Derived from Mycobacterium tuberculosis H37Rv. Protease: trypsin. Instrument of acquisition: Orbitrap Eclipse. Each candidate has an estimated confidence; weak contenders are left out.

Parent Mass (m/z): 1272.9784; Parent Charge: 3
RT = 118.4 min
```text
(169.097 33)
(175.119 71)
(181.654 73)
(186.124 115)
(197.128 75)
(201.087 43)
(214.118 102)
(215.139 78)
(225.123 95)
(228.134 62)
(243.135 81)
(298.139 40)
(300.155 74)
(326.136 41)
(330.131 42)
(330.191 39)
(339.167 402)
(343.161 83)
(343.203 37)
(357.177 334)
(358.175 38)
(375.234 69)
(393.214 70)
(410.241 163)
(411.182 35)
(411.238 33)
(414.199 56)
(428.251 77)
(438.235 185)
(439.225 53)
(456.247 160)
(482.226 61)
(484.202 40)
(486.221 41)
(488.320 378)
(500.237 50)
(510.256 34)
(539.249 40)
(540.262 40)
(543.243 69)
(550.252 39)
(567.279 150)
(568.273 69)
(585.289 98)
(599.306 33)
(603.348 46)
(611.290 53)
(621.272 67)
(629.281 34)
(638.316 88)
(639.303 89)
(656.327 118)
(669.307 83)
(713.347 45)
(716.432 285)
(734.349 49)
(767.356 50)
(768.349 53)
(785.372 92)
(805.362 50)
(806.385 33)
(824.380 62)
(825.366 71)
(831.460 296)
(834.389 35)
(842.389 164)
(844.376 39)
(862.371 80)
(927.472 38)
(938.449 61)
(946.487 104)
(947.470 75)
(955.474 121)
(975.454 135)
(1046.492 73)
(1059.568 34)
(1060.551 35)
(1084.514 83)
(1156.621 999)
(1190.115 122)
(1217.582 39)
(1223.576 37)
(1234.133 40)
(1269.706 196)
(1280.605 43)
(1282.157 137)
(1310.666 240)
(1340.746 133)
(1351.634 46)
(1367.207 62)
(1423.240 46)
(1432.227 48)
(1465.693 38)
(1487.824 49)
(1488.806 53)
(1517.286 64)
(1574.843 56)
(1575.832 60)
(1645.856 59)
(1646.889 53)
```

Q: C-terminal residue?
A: R, arginine.

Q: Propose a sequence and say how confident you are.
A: ELNVEAEGIEIGPSPAEADHIASFALPIDDLDLTVR
Probability: 99%

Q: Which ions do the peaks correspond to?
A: 1156.621 y10, 339.167 b3-H2O, 488.320 y4, 357.177 b3, 831.460 y7, 716.432 y6, 1310.666 y25++, 1269.706 y11, 438.235 b4-H2O, 842.389 b8, 456.247 b4, 567.279 b5-H2O, 1282.157 y24++, 1340.746 y12, 1190.115 y22++, 955.474 b9, 656.327 b6, 186.124 int(NV-CO), 946.487 y8, 214.118 int(NV), 585.289 b5, 225.123 b2-H2O, 785.372 b7, 639.303 b6-NH3, 638.316 b6-H2O, 1084.514 b10, 343.161 int(NVE), 669.307 int(PIDDLD), 243.135 b2, 215.139 a2, 428.251 a4, 300.155 int(VEA), 175.119 y1, 825.366 b8-NH3, 375.234 y3, 824.380 b8-H2O, 1367.207 y26++, 228.134 int(LN), 482.226 int(PSPAE), 938.449 b9-NH3, 1574.843 y14, 414.199 int(NVEA), 439.225 b4-NH3, 768.349 b7-NH3, 767.356 b7-H2O, 1487.824 y13, 603.348 y5, 201.087 int(EA), 330.131 int(EAE), 484.202 int(PAEAD), 298.139 int(PAE), 1059.568 y9, 169.097 int(PA)

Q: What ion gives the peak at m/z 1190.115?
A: m/z 1190.115 is assigned as y22++, that is, the last 22 residues (PAEADHIASFALPIDDLDLTVR), charge 2+.

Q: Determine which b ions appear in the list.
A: b2, b3, b4, b5, b6, b7, b8, b9 and b10.

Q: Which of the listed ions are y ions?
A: y1, y3, y4, y5, y6, y7, y8, y9, y10, y11, y12, y13, y14, y22, y24, y25 and y26.

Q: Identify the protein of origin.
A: DNA-directed RNA polymerase subunit alpha (rpoA, P9WGZ1), residues 224 to 259.